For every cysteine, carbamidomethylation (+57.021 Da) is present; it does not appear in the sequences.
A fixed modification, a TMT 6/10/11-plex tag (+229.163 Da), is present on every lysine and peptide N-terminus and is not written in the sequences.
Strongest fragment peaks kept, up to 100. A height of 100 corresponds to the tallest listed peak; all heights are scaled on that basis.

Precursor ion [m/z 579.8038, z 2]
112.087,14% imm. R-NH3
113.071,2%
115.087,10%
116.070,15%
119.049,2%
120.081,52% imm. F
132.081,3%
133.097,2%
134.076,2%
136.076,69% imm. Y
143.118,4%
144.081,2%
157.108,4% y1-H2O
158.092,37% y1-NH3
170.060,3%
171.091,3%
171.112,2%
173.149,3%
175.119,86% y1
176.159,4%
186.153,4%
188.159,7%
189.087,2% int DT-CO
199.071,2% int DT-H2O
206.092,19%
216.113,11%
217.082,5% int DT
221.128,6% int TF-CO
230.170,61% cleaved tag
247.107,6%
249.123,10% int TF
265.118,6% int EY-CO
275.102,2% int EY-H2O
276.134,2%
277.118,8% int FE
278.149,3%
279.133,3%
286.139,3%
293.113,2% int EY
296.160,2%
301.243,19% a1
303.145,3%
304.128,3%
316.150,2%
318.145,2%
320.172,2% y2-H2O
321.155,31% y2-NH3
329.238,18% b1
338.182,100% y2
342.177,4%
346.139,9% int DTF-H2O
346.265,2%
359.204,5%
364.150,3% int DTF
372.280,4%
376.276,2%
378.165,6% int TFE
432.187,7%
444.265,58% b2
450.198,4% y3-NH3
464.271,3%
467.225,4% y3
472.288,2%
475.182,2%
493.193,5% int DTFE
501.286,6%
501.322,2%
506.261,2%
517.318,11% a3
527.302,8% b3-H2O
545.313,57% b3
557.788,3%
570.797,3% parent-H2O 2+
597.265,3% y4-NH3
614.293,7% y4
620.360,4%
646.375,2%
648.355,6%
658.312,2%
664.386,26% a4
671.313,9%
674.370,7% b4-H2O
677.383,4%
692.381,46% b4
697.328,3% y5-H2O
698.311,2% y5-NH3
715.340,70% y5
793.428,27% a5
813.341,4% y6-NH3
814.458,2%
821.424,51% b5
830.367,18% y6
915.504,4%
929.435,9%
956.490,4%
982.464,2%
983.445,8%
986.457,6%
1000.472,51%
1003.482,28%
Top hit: VDTFEYR, confident, 99%
Formula: C50[13C]4H80N11[15N]O16
Precursor error: +0.9 ppm
Share of listed intensity explained: 76%
Bond coverage: 6 of 6
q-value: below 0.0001
Protein's organism: Drosophila melanogaster
Observed mass: 1157.593 Da
Order taken from the database: none

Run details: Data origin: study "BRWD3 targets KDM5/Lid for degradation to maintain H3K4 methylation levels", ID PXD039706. The sample material stems from Drosophila melanogaster. Digestion: trypsin. Instrument: Orbitrap Fusion, HCD.